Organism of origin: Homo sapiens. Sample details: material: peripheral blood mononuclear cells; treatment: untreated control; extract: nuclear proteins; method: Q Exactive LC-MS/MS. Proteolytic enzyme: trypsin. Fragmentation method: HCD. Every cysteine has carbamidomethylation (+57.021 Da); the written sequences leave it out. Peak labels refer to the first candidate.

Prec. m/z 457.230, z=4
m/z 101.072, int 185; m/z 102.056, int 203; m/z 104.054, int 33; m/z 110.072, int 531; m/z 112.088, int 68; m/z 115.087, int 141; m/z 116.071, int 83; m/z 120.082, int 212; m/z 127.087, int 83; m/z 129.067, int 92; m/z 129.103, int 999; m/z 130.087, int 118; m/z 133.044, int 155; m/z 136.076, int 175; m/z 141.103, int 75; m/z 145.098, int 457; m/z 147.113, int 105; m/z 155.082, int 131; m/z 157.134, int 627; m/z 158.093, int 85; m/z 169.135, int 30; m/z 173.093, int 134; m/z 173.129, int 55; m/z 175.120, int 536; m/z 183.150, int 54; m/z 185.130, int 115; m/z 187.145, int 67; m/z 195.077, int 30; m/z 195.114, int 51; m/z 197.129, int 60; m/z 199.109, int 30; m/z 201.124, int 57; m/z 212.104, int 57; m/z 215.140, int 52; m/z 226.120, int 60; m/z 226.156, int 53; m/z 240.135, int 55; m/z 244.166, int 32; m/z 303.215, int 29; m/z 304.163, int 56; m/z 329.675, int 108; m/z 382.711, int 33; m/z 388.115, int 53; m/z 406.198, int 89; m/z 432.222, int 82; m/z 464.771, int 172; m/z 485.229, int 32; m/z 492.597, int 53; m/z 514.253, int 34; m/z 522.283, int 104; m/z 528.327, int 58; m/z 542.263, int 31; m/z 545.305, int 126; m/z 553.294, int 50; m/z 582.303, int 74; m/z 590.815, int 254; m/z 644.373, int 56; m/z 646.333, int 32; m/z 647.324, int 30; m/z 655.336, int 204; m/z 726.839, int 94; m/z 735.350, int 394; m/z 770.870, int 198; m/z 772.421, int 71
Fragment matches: a(2) 157.134 | y(1) 175.120 | imm H 110.072 | TA-CO internal 145.098 | y(11)^2 735.350 | y(9)^2 590.815 | y(10)^2 655.336 | imm E 102.056 | y(12)^2 770.870 | imm Q 101.072 | y(7)^2 464.771 | imm C(cam) 133.044 | TA internal 173.093 | TA-H2O internal 155.082 | y(4) 545.305 | b(2) 185.130 | y(8)^2 522.283 | y(11)-NH3^2 726.839 | y(1)-NH3 158.093 | y(3) 432.222 | y(9)-NH3^2 582.303 | imm R-NH3 112.088 | LT-CO internal 187.145 | LT-H2O internal 197.129 | y(5) 644.373 | y(2) 304.163 | LT internal 215.140 | y(12)^3 514.253 | y(10)-H2O^2 646.333
Hits:
- ALTACEHDRQVLQER: 99%
Mods: only the fixed ones; Molecular formula: C74H124N26O26S; Measured neutral mass: 1824.891 Da; Residues the ladder does not order: A1-L2, R9-Q10